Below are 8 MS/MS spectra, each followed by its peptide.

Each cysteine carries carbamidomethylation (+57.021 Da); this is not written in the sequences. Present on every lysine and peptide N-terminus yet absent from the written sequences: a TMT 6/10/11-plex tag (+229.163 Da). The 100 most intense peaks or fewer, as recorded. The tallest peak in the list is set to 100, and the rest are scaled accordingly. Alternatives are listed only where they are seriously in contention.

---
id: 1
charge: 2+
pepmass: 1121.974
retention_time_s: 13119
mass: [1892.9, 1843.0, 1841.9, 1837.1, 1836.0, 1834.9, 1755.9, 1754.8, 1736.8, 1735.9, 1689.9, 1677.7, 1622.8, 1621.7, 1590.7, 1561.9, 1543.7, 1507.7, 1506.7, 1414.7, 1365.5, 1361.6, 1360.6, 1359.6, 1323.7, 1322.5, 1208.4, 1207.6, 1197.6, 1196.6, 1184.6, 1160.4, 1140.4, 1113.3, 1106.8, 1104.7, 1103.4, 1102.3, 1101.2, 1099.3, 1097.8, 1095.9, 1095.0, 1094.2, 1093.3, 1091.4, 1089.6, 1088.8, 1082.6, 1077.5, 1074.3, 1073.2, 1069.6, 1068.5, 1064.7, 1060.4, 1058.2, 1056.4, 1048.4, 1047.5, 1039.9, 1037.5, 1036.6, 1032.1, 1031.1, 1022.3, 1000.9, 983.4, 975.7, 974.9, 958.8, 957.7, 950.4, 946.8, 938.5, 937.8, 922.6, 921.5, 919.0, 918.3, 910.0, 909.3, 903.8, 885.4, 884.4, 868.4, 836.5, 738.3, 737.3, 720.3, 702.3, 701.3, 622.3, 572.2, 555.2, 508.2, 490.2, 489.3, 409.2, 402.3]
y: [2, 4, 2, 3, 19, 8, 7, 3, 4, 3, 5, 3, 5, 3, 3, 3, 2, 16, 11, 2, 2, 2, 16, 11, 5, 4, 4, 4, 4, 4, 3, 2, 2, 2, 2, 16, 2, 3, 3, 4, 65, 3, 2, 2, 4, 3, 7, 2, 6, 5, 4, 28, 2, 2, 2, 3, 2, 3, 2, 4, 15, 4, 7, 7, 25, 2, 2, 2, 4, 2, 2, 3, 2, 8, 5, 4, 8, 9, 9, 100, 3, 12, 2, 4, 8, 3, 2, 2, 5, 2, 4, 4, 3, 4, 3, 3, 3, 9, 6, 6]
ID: TASPDGYDCYFDNVGGEF
Certainty: strong, 90%
Theoretical neutral mass: 2241.9364 Da; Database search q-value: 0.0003; Measured neutral mass: 2241.933 Da
Peaks accounted for:
402.3  b2
409.2  y4
489.3  b3
508.2  y5
622.3  y6
701.3  b5
737.3  y7
738.3  y7 isotope
884.4  y8
885.4  y8 isotope
921.5  b7
1036.6  b8
1037.5  b8 isotope
1047.5  y9
1048.4  y9 isotope
1196.6  b9
1207.6  y10
1322.5  y11
1359.6  b10
1506.7  b11
1621.7  b12
1735.9  b13
1736.8  y15-H2O
1754.8  y15
1834.9  b14

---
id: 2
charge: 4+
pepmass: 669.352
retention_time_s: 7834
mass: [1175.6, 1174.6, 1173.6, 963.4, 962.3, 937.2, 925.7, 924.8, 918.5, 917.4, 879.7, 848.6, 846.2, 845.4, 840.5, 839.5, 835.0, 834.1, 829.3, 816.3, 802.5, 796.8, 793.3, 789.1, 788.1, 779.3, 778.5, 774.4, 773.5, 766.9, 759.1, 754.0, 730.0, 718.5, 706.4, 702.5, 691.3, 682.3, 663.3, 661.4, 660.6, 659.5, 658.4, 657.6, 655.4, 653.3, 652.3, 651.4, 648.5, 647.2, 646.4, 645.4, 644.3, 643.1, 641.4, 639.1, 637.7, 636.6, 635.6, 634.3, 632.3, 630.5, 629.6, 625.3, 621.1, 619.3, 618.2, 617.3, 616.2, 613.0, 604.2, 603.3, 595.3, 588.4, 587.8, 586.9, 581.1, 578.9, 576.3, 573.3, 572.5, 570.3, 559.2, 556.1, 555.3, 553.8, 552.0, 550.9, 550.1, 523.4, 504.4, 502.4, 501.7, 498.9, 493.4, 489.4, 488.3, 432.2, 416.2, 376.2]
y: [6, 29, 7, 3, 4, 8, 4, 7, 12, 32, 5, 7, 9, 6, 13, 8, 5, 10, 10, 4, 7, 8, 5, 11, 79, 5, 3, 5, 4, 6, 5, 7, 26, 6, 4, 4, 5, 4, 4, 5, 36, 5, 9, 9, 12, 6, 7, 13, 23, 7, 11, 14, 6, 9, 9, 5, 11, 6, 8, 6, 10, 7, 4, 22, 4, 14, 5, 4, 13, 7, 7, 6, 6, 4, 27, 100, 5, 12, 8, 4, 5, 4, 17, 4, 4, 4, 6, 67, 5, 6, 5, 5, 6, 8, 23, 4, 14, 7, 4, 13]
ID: ADCIIN[Deamidated]ANKDDRPEDLSLR
Certainty: strong, 95%
Theoretical neutral mass: 2673.3798 Da; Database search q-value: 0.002; Measured neutral mass: 2673.379 Da
Peaks accounted for:
416.2  b2
488.3  y4
489.4  y4 isotope
493.4  y8(2+)
550.9  y9(2+)
576.3  b3
586.9  y13(3+)
603.3  y5
616.2  b12(3+)
625.3  y14(3+)
648.5  b13(3+)
788.1  b10(2+)
802.5  b5
829.3  y7
917.4  b6
918.5  b6 isotope

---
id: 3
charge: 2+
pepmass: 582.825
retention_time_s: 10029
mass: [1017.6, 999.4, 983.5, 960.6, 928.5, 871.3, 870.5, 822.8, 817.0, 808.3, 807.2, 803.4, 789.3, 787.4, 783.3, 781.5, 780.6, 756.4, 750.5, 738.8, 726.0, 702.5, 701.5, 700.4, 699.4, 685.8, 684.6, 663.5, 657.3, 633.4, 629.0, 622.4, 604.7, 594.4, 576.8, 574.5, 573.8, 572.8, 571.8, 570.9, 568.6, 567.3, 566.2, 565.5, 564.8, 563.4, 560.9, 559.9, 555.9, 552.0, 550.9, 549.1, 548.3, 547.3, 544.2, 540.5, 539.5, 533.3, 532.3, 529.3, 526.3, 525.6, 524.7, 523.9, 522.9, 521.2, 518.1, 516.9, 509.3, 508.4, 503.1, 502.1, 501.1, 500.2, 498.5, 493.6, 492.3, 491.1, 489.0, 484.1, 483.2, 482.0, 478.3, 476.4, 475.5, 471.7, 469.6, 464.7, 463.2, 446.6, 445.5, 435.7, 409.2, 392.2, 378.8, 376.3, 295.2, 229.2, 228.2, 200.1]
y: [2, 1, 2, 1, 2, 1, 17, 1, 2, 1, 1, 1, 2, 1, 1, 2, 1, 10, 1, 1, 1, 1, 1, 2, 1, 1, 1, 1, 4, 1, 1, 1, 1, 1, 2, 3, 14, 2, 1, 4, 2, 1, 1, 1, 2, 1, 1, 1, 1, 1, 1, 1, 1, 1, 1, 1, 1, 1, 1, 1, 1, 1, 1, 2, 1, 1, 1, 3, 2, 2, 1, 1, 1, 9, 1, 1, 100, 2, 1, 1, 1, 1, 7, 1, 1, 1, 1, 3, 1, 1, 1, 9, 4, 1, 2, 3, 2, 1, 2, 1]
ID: GQELVNIY
Certainty: very strong, 98%
Theoretical neutral mass: 1163.6389 Da; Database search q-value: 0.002; Measured neutral mass: 1163.635 Da
Peaks accounted for:
295.2  y2
409.2  y3
508.4  y4
573.8  precursor-H2O(2+)
657.3  b4
756.4  b5
870.5  b6
871.3  b6 isotope

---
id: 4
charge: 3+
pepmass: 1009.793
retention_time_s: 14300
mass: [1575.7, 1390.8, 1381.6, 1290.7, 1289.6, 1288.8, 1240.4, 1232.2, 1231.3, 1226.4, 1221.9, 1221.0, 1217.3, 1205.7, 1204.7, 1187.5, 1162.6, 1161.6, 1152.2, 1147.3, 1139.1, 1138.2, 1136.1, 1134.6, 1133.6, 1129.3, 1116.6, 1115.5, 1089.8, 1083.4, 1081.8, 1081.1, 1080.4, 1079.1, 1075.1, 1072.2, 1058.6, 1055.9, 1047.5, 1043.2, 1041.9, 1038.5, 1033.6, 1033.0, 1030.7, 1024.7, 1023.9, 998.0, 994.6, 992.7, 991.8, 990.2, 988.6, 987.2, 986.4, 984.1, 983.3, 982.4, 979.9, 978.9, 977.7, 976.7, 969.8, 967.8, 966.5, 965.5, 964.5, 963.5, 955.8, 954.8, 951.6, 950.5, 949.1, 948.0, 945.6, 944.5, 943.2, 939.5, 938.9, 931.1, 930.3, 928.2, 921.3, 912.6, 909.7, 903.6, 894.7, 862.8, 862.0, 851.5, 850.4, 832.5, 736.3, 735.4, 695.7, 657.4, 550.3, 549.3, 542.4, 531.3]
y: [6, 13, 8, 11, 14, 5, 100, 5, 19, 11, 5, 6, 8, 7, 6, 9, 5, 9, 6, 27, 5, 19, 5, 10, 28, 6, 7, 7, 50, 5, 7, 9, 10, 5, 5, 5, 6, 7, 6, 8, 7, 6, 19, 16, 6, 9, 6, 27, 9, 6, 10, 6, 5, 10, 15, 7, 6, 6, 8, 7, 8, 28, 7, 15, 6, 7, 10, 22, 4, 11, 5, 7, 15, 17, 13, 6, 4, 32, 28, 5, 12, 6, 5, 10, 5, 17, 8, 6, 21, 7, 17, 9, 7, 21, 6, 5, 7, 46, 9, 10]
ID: QAIDDDCNQTGQM[Oxidation]TAGLLDWPQGTF
Certainty: very strong, 99%
Theoretical neutral mass: 3026.3589 Da; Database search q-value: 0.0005; Measured neutral mass: 3026.357 Da
Peaks accounted for:
542.4  b3
549.3  y5
550.3  y5 isotope
657.4  b4
735.4  y6
736.3  y6 isotope
832.5  y7-H2O
850.4  y7
851.5  y7 isotope
862.0  b13(2+)
903.6  b14-H2O(2+)
912.6  b14(2+)
945.6  y8-H2O
948.0  b15(2+)
963.5  y8
964.5  y8 isotope
976.7  b16(2+)
1033.0  b17(2+)
1047.5  b7
1058.6  y9-H2O
1089.8  b18(2+)
1116.6  y10-NH3
1133.6  y10
1134.6  y10 isotope
1138.2  b19-H2O(2+)
1147.3  b19(2+)
1161.6  b8
1162.6  b8 isotope
1204.7  y11
1231.3  b20-H2O(2+)
1240.4  b20(2+)
1289.6  b9
1290.7  b9 isotope
1390.8  b10
1575.7  b12

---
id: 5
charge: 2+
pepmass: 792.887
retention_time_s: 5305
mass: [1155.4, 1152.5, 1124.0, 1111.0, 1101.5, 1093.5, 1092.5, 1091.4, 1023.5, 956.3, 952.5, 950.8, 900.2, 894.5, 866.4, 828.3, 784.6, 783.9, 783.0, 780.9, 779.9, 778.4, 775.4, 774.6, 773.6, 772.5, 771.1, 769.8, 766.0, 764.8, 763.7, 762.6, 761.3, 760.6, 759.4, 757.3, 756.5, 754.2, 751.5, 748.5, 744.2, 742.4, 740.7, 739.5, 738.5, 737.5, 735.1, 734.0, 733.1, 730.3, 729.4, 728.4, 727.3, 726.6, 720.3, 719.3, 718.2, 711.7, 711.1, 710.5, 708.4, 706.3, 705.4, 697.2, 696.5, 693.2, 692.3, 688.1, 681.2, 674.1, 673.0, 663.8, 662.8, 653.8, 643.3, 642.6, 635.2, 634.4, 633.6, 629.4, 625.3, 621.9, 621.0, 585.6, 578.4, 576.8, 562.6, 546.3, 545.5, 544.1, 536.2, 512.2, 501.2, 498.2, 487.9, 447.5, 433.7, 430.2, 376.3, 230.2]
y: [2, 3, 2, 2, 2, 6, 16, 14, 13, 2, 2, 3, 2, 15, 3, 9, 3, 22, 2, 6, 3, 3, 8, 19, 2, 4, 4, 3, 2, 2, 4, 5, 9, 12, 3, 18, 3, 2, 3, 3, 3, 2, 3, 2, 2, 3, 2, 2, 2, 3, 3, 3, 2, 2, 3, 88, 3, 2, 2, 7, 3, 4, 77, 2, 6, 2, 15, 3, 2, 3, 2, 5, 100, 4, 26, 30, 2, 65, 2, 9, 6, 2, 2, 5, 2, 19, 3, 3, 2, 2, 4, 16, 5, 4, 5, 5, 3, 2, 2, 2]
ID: TVAQQHEEDGIE
Certainty: very strong, 99%
Theoretical neutral mass: 1583.7630 Da; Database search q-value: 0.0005; Measured neutral mass: 1583.759 Da
Peaks accounted for:
512.2  b7(2+)
576.8  b8(2+)
629.4  b4
634.4  b9(2+)
662.8  b10(2+)
719.3  b11(2+)
729.4  a5
757.3  b5
783.9  precursor-H2O(2+)
828.3  y7
894.5  b6
956.3  y8
1023.5  b7
1152.5  b8
1155.4  y10

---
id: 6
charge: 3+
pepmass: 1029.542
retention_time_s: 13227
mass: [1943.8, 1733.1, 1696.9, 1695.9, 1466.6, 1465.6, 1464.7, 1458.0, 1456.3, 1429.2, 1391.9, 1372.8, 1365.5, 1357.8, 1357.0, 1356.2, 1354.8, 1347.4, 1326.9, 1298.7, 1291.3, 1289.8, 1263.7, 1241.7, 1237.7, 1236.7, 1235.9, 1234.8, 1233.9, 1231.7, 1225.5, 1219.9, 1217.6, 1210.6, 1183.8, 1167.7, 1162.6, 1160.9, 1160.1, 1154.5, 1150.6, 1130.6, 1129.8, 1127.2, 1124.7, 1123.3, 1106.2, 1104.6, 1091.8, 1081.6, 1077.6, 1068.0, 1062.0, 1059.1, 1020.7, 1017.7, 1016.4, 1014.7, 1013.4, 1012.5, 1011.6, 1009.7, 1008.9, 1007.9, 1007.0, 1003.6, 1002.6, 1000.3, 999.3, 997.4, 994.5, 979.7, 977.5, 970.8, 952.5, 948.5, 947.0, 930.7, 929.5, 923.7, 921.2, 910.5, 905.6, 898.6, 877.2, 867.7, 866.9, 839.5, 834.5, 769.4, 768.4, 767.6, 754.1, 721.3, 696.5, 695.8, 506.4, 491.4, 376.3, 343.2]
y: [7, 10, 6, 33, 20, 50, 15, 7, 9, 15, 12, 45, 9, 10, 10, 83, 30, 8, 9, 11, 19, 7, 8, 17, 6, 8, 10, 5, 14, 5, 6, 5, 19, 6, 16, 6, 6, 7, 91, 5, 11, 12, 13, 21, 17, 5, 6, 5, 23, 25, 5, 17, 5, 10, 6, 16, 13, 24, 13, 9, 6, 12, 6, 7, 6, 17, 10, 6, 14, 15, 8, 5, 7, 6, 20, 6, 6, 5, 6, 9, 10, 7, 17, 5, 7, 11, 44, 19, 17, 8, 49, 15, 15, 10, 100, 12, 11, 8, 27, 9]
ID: LYFDALECLPEDKEALTEDK
Certainty: very strong, 99%
Theoretical neutral mass: 3085.6138 Da; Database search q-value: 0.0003; Measured neutral mass: 3085.604 Da
Peaks accounted for:
343.2  b1
376.3  y1
491.4  y2
506.4  b2
696.5  y8(2+)
754.1  y9(2+)
768.4  b4
769.4  b4 isotope
834.5  y5
839.5  b5
866.9  y11(2+)
905.6  y6
923.7  y12(2+)
952.5  b6
994.5  y13-H2O(2+)
1003.6  y13(2+)
1059.1  y14-H2O(2+)
1068.0  y14(2+)
1081.6  b7
1091.8  b14(2+)
1124.7  y15(2+)
1127.2  b15(2+)
1160.1  y16(2+)
1183.8  b16(2+)
1217.6  y17(2+)
1241.7  b8
1289.8  b18-H2O(2+)
1291.3  y18(2+)
1298.7  b18(2+)
1347.4  b19-H2O(2+)
1354.8  b9
1356.2  b19(2+)
1372.8  y19(2+)
1391.9  y8
1695.9  b12
1696.9  b12 isotope
1733.1  y11

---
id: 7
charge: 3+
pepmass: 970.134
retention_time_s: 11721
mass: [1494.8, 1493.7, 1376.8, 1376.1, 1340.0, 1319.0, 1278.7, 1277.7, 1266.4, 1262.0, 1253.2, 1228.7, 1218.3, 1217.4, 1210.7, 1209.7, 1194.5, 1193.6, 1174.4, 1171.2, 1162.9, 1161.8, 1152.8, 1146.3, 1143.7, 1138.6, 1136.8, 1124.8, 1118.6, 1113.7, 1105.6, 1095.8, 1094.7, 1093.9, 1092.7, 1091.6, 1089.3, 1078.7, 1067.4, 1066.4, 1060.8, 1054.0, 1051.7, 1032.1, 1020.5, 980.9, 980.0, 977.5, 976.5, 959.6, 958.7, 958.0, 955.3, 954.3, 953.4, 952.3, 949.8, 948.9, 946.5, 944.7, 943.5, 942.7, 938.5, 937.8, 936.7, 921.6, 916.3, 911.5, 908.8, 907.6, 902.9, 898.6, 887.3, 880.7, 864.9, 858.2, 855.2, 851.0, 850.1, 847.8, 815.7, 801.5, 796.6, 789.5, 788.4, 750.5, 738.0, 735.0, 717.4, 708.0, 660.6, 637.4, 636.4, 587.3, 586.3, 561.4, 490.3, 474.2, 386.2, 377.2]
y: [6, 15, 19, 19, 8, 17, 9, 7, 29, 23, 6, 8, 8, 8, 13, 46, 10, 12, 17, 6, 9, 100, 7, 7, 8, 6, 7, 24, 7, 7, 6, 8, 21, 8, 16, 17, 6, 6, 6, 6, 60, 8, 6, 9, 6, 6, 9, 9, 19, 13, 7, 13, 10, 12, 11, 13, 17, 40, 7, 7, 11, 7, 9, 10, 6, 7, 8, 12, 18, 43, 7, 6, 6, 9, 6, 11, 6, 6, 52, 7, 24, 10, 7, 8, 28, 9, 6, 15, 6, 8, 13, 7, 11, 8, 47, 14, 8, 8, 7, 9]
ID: FIAVGYVDDTEFVRYDSDAENPR at M+1
Certainty: very strong, 98%
Theoretical neutral mass: 2906.3926 Da; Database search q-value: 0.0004; Measured neutral mass: 2907.380 Da (M+1 peak)
Peaks accounted for:
377.2  b1
386.2  y3
561.4  b3
586.3  y5
587.3  y5 isotope
660.6  b4
717.4  b5
735.0  y12(2+)
788.4  y7
789.5  y7 isotope
850.1  y14(2+)
880.7  b6
907.6  y15(2+)
921.6  b14(2+)
1060.8  b16(2+)
1066.4  y9
1094.7  b8
1095.8  b8 isotope
1124.8  y19(2+)
1161.8  b18(2+)
1174.4  y20(2+)
1209.7  b9 or y21(2+)
1262.0  b20(2+)
1266.4  y22(2+)
1319.0  b21(2+)

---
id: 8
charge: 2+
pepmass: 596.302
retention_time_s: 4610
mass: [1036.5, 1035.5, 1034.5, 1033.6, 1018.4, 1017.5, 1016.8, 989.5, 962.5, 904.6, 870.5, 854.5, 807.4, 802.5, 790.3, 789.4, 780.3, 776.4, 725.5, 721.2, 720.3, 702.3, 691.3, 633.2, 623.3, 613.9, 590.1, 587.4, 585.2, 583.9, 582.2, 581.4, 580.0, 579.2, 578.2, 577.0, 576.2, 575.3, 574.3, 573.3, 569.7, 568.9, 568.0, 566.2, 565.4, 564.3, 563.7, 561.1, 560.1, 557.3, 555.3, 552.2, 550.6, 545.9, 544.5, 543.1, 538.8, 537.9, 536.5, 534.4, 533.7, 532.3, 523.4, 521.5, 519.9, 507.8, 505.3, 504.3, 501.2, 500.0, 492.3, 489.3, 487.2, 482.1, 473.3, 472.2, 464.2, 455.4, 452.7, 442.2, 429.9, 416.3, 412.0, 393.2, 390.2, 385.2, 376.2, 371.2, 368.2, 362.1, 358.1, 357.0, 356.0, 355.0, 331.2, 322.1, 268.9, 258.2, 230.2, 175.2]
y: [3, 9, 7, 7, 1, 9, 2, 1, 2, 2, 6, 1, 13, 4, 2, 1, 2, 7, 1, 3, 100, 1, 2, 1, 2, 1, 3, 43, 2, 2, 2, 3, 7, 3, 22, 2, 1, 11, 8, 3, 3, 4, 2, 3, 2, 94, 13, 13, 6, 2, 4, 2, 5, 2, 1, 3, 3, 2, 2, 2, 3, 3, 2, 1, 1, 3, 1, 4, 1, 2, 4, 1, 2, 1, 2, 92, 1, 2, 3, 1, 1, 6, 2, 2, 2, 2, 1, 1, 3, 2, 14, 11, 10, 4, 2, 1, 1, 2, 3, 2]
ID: CNTDSPLR
Certainty: very strong, 99%
Theoretical neutral mass: 1190.5917 Da; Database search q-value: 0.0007; Measured neutral mass: 1190.589 Da
Peaks accounted for:
175.2  y1
362.1  a1
368.2  y3-NH3
472.2  y4
473.3  y4 isotope
504.3  b2
505.3  b2 isotope
720.3  b4
721.2  b4 isotope
802.5  y7
807.4  b5
1017.5  b7
1018.4  b7 isotope

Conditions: The sample was taken from Rattus norvegicus. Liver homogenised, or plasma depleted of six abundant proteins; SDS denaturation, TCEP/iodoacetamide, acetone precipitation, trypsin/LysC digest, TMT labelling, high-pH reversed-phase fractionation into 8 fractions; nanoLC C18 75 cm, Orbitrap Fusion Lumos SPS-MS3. The protein sample was treated with trypsin for digestion. Instrument used: Orbitrap Fusion Lumos. Fragmentation used: CID. Fragment masses are of low resolution, good to about 0.5 m/z.